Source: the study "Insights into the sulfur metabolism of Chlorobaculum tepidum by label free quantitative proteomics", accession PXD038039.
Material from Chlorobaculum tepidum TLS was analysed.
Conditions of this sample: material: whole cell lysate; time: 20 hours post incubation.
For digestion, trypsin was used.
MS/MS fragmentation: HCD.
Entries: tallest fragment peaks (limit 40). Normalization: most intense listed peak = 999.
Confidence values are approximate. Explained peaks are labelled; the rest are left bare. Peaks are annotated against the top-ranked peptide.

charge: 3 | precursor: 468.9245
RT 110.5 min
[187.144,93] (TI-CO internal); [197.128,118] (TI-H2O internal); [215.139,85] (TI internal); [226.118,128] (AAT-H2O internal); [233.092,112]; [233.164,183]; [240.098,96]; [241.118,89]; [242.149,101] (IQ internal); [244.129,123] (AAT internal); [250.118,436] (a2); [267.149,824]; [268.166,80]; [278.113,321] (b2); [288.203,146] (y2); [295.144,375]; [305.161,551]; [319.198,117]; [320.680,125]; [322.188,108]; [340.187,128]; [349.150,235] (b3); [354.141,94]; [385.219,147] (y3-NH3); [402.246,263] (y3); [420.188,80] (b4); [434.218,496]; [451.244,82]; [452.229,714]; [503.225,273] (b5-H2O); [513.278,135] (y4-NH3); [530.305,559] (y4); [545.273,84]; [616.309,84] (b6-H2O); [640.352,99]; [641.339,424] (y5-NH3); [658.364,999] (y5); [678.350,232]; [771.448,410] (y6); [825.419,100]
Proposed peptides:
  NYAATIIQQNLR [0.99]
Modified residues: none | Molecular formula: C61H101N19O19 | Calculated mass: 1403.7521 Da | Precursor mass error: -0.3 ppm | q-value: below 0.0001 | Source protein: Peptide ABC transporter, periplasmic peptide-binding protein, putative (CT1420, Q8KCJ8) | Location: 431-442 | Organism: Chlorobaculum tepidum | Order not fixed by the main ion series: N1-Y2, T5-I6, L11-R12